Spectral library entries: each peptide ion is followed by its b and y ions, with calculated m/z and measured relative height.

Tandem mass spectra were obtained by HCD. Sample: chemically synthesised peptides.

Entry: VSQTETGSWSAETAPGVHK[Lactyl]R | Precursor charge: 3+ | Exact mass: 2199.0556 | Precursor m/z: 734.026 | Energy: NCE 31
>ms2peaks
175.12 29 <y1>;
187.11 12 <b2>;
256.65 2 <y3++>;
306.18 1 <y4++>;
315.17 4 <b3>;
334.70 2 <y5++>;
375.24 6 <y2>;
383.22 40 <y6++>;
416.21 9 <b4>;
418.74 6 <y7++>;
469.26 3 <y8++>;
512.29 14 <y3>;
545.26 2 <b5>;
569.30 4 <y10++>;
611.36 3 <y4>;
612.82 7 <y11++>;
646.30 3 <b6>;
705.86 6 <y12++>;
749.38 5 <y13++>;
765.44 100 <y6>;
777.89 7 <y14++>;
790.36 1 <b8>;
828.41 13 <y15++>;
836.47 22 <y7>;
892.93 9 <y16++>;
937.52 17 <y8>;
943.46 19 <y17++>;
976.44 1 <b9>;
1007.48 1 <y18++>;
1051.00 4 <y19++>;
1066.56 17 <y9>;
1137.60 7 <y10>;
1224.63 15 <y11>;
1410.71 1 <y12>;
1497.74 1 <y13>;
1554.77 1 <y14>;
1655.81 1 <y15>;
1784.86 1 <y16>

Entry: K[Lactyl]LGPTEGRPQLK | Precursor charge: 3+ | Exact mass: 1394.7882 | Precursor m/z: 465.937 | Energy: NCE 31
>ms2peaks
147.11 18 <y1>;
260.20 5 <y2>;
285.17 1 <b5++>;
314.21 6 <b2>;
349.72 6 <y6++>;
371.23 10 <b3>;
388.26 1 <y3>;
414.24 2 <y7++>;
464.76 5 <y8++>;
468.28 1 <b4>;
485.31 4 <y4>;
504.78 1 <b9++>;
513.29 21 <y9++>;
541.80 100 <y10++>;
568.81 2 <b10++>;
598.34 28 <y11++>;
641.41 1 <y5>;
698.43 10 <y6>;
827.47 8 <y7>;
911.49 1 <b8>;
928.52 11 <y8>;
1008.55 1 <b9>

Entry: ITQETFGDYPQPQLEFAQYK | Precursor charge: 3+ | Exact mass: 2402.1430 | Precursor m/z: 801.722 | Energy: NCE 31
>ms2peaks
147.11 31 <y1>;
215.14 11 <b2>;
255.14 1 <y4++>;
310.18 10 <y2>;
343.20 14 <b3>;
438.23 12 <y3>;
472.24 12 <b4>;
509.27 15 <y4>;
562.29 52 <y9++>;
573.29 13 <b5>;
626.32 6 <y10++>;
656.34 23 <y5>;
720.36 5 <b6>;
756.38 8 <y12++>;
785.38 31 <y6>;
892.40 17 <b8>;
898.47 56 <y7>;
1055.47 16 <b9>;
1123.58 100 <y9>;
1145.54 9 <y19++>;
1280.58 1 <b11>;
1348.69 7 <y11>;
1377.63 2 <b12>

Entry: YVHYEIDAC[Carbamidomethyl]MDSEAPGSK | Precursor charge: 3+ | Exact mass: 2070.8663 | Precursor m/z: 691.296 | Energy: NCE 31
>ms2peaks
147.11 61 <y1>;
194.61 3 <y4++>;
234.14 6 <y2>;
263.14 7 <b2>;
291.17 10 <y3>;
346.66 2 <b5++>;
388.22 100 <y4>;
400.20 31 <b3>;
403.20 15 <b6++>;
459.26 17 <y5>;
541.22 1 <y10++>;
576.24 4 <b9++>;
576.74 3 <y11++>;
588.30 13 <y6>;
675.33 45 <y7>;
755.31 5 <y14++>;
790.36 50 <y8>;
805.39 10 <b6>;
842.83 6 <b14++>;
920.41 17 <b7>;
921.40 40 <y9>;
991.45 10 <b8>;
1081.43 1 <y10>;
1151.48 12 <b9>;
1152.47 7 <y11>

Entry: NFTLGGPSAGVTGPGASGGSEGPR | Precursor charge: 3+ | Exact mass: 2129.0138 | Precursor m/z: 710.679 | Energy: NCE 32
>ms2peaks
165.10 2 <y3++>;
175.12 53 <y1>;
262.12 56 <b2>;
329.19 34 <y3>;
363.17 10 <b3>;
373.68 3 <y8++>;
409.19 12 <y9++>;
458.24 29 <y4>;
476.25 4 <b4>;
486.23 76 <y11++>;
514.74 11 <y12++>;
533.27 2 <b5>;
565.27 18 <y13++>;
602.29 23 <y6>;
614.80 5 <y14++>;
643.31 14 <y15++>;
659.31 65 <y7>;
678.83 4 <y16++>;
746.34 100 <y8>;
770.87 13 <y18++>;
774.38 10 <b8>;
799.38 1 <y19++>;
817.38 35 <y9>;
845.42 18 <b9>;
874.40 40 <y10>;
884.43 17 <y21++>;
902.44 18 <b10>;
971.45 74 <y11>;
1008.49 9 <y23++>;
1028.48 52 <y12>;
1102.55 5 <b12>;
1129.52 46 <y13>;
1159.57 11 <b13>;
1285.61 15 <y15>;
1356.65 5 <y16>

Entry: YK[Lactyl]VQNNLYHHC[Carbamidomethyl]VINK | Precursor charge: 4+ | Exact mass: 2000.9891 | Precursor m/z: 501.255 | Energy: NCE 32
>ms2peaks
131.08 9 <y2++>;
147.11 67 <y1>;
261.16 43 <y2>;
296.16 8 <b4++>;
353.18 3 <b5++>;
364.19 100 <b2>;
374.24 12 <y3>;
410.20 8 <b6++>;
433.22 27 <y10+++>;
457.23 12 <b10+++>;
463.26 76 <b3>;
473.31 8 <y4>;
513.92 2 <y12+++>;
591.31 22 <b4>;
649.33 4 <y10++>;
705.36 14 <b5>;
770.40 1 <y6>;
814.89 8 <b12++>;
819.40 14 <b6>;
932.48 1 <b7>